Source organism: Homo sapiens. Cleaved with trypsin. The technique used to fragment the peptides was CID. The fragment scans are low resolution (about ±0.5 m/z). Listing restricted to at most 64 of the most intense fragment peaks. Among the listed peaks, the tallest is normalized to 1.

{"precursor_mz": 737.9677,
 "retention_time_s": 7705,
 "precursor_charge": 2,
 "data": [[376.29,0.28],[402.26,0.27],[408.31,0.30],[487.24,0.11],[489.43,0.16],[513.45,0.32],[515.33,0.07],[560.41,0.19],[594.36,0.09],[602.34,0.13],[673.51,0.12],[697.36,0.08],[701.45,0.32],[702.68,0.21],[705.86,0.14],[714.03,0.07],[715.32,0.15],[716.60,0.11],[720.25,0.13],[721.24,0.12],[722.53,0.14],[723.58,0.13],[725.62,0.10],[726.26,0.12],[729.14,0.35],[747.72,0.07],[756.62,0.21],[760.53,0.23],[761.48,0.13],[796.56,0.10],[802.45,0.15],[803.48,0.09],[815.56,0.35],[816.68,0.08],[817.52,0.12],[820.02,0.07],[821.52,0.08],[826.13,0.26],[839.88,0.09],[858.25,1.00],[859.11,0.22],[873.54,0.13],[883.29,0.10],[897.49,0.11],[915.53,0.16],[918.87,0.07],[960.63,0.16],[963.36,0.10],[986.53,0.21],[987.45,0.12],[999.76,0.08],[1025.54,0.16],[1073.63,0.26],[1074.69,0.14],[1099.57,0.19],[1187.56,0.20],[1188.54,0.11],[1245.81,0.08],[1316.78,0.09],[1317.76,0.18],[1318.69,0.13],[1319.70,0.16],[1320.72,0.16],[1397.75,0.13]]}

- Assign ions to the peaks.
  y1 376.29; y2 489.43; y3 560.41; y4 673.51; y5 760.53; y6 873.54; y7 960.63; y8 1073.63; b2 402.26; b3 515.33; b4 602.34; b5 715.32; b6 802.45; b7 915.53; b8 986.53; b9 1099.57; b5-18 697.36; b7-18 897.49; a3 487.24; p-18(2+) 729.14; y5 M+1 761.48; b6 M+1 803.48; b8 M+1 987.45; y8 M+1 1074.69

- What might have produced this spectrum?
  - [+229.1629]-GDLSLSLALK[+229.1629] | confident

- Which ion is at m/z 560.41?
  m/z 560.41 corresponds to y3, i.e. the last 3 residues (ALK), charge 1+.

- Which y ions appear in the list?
  y1, y2, y3, y4, y5, y6, y7 and y8.

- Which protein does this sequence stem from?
  Linker for activation of T-cells family member 2 (LAT2, Q9GZY6), residues 162 to 171.

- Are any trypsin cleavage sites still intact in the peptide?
  Count: 0.